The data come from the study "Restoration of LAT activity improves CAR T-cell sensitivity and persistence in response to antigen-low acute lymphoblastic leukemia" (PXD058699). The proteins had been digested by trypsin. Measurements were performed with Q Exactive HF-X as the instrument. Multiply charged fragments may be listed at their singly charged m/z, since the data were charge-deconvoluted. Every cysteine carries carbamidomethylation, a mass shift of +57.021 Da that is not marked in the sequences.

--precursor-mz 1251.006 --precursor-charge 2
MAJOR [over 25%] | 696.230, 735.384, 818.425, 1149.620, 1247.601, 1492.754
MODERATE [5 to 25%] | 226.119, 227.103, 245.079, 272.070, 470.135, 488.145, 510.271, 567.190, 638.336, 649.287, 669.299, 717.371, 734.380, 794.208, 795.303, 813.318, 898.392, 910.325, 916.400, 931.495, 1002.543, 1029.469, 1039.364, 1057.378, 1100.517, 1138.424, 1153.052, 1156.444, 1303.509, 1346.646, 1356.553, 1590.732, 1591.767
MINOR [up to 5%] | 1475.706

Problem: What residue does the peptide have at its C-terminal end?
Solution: K = lysine.

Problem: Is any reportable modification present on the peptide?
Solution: Yes, the peptide bears phosphorylation on S4, phosphorylation on T14 and a SILAC label on K20.

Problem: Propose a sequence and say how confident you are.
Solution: ECES[Phospho]PEVDEVFALT[Phospho]PQTEEK[Label:2H(4)], 0.99

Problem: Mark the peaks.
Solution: y6+ 735.384; y7-H3PO4+ 818.425; y10+ 1247.601; y10-H3PO4+ 1149.620; y13-H3PO4+ 1492.754; b7-H3PO4+ 813.318; y8-H3PO4+ 931.495; y9+ 1100.517; y9-H3PO4+ 1002.543; y7-H2O+ 898.392; y13+ 1590.732; b10-H3PO4+ 1156.444; y4+ 510.271; y7+ 916.400; y11+ 1346.646; y6-H2O+ 717.371; b9-H3PO4+ 1057.378; y8+ 1029.469; b2-H2O+ 272.070; int PE 227.103; b6-H2O+ 794.208; b4-H3PO4+ 488.145; int PQ 226.119; b11-H3PO4+ 1303.509; y5+ 638.336; int DE 245.079; y12+ 1475.706

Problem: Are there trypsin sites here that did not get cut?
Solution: No.

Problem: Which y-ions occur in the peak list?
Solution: y4, y5, y6, y7, y8, y9, y10, y11, y12 and y13.

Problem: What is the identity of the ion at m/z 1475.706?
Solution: The annotation at m/z 1475.706 is y12+, which stands for the last 12 residues (EVFALTPQTEEK), charge 1+.

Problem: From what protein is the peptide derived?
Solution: Isoform MEF2DA'B of Myocyte-specific enhancer factor 2D (MEF2D, Q14814-2), residues 94 to 113.